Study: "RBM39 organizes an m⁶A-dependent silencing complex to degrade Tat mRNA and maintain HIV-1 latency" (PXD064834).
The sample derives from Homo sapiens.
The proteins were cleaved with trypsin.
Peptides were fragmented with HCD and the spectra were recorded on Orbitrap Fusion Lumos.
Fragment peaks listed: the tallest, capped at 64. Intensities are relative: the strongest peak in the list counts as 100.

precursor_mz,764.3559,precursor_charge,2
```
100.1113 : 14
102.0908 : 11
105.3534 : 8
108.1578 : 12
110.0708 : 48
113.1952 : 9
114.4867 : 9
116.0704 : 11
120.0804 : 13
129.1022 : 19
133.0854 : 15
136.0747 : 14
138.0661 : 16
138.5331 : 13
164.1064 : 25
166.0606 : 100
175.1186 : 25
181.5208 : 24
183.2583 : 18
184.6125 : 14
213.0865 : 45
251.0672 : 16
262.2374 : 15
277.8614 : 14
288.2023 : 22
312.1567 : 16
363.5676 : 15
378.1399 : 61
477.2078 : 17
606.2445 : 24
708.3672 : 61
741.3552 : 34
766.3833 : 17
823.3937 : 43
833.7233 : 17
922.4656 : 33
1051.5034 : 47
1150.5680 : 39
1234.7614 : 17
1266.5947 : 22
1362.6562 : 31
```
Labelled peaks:
m/z 175.1186: y1
m/z 288.2023: y2
m/z 708.3672: y6
m/z 823.3937: y7
m/z 922.4656: y8
m/z 1051.5034: y9
m/z 1150.5680: y10
m/z 1362.6562: y12
m/z 166.0606: b1
m/z 378.1399: b3
m/z 477.2078: b4
m/z 606.2445: b5
m/z 138.0661: a1
m/z 213.0865: int PD
m/z 312.1567: int PDV
m/z 110.0708: imm(H)
m/z 120.0804: imm(F)
Possible identities:
#1 (+27.99)-HPDVEVDGFSELR | fairly high
Modifications: formylation on the N-terminus
Calculated mass: 1526.7001 Da
Error: -1.9 ppm
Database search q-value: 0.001
Neutral mass: 1526.697 Da